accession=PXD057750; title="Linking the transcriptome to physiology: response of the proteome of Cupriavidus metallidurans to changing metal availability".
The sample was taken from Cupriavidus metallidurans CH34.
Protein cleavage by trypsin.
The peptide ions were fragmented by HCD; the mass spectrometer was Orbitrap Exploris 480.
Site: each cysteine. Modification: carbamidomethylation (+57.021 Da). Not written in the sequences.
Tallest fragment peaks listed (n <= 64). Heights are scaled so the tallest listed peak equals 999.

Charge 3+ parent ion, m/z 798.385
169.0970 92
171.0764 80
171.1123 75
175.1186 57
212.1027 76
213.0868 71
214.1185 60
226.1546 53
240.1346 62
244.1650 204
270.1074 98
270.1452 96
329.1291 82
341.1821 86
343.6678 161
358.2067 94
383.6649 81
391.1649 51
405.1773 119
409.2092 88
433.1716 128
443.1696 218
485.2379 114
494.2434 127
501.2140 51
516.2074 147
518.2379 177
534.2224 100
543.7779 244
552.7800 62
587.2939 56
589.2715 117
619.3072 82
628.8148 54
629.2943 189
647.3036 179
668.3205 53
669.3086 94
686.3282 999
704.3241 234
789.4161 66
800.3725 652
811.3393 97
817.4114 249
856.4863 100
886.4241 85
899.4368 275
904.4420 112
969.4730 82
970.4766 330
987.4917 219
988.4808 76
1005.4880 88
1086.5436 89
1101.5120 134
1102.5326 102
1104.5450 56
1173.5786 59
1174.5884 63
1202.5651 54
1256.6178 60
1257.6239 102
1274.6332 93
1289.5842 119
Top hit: PDGYTIGISTVSTMAVNPACNPK, very strong, 99%
Matched intensity: 77% | Bonds covered: 20 of 22 | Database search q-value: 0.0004 | Species: Cupriavidus metallidurans | Residues whose order the peaks leave open: P1-D2, P22-K23
Ion assignments:
  169.0970 PA internal
  171.1123 IG internal
  212.1027 NP internal
  213.0868 b_2
  214.1185 VN internal
  226.1546 y_2-H2O
  244.1650 y_2
  270.1074 b_3
  329.1291 PAC internal
  341.1821 y_3-NH3
  343.6678 y_6++
  358.2067 y_3
  391.1649 STMA internal
  405.1773 a_4
  433.1716 b_4
  443.1696 NPAC internal
  501.2140 y_4-NH3
  516.2074 b_5-H2O
  518.2379 y_4
  534.2224 b_5
  589.2715 y_5
  619.3072 a_6
  629.2943 b_6-H2O
  647.3036 b_6
  669.3086 y_6-NH3
  686.3282 y_6
  704.3241 b_7
  789.4161 a_8
  800.3725 y_7
  817.4114 b_8
  886.4241 b_9-H2O
  899.4368 y_8
  904.4420 b_9
  970.4766 y_9
  1005.4880 b_10
  1086.5436 b_11-H2O
  1101.5120 y_10
  1104.5450 b_11
  1173.5786 b_12-H2O
  1174.5884 b_12-H2O isotope
  1202.5651 y_11
  1274.6332 b_13-H2O
  1289.5842 y_12